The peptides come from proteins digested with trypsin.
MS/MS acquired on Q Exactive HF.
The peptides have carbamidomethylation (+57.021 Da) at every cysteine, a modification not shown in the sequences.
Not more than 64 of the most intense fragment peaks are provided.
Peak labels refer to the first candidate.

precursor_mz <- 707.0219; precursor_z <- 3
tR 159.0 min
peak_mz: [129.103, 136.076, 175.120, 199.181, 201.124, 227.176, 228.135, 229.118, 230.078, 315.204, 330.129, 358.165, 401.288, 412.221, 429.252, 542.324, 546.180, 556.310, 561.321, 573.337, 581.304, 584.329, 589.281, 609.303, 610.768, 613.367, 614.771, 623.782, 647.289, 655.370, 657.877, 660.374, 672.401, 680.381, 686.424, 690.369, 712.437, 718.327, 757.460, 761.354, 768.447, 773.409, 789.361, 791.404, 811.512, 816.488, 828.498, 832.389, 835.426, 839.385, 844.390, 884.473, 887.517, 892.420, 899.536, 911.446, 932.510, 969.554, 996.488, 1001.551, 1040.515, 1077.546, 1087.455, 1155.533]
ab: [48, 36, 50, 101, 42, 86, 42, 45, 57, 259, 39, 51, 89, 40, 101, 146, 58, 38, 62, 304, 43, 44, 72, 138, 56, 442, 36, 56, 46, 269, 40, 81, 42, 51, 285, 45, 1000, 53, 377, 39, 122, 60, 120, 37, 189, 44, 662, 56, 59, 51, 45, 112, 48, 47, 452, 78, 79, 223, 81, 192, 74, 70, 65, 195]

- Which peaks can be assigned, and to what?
  y1 175.120
y3 401.288
y5-NH3 556.310
y5 573.337
b11 2+ 610.768
b5 647.289
y6 686.424
b6 718.327
y7 757.460
b7 789.361
y8 828.498
y9 899.536

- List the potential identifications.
  1. NKM[Oxidation]EQAATDNTAAALGDLLR - firm

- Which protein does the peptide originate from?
  HEAT repeat-containing protein (BN1205_026320, B6KJ39, Toxoplasma gondii), residues 1102 to 1121.